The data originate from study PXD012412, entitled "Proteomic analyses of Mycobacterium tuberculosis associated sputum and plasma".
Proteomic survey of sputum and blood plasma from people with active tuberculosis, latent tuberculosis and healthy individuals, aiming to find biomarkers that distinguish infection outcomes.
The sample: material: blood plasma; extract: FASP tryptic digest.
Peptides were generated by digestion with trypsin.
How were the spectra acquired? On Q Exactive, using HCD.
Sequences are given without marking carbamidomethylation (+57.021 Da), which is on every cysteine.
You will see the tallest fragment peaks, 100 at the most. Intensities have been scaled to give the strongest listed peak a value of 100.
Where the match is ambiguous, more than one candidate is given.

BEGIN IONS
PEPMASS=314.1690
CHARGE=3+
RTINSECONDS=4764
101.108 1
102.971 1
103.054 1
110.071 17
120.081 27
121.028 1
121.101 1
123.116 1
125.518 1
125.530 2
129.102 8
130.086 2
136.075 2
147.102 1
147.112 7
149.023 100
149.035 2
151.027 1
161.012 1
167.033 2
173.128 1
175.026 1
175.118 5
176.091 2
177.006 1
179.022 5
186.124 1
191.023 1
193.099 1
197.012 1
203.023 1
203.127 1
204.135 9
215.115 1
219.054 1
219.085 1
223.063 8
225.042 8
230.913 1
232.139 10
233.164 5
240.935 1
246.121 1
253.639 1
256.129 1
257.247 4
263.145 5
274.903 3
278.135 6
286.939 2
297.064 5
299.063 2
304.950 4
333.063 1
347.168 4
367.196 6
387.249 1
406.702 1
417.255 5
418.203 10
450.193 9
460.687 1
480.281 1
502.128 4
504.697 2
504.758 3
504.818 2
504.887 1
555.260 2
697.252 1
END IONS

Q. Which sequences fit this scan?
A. KGSLHAN[Deamidated]GR
Estimated probability: 98%
Also possible: none

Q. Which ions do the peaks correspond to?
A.
y1 175.12
y2 232.14
y3 347.17
y4 418.20
y5 555.26
y5++ 278.14
y8++ 406.70
b2 186.12
y2-NH3 215.12
b3-NH3 256.13
b5-NH3++ 253.64
a1 101.11
immonium H 110.07

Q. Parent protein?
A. Ceruloplasmin (CP, P00450, Homo sapiens), residues 562 to 570.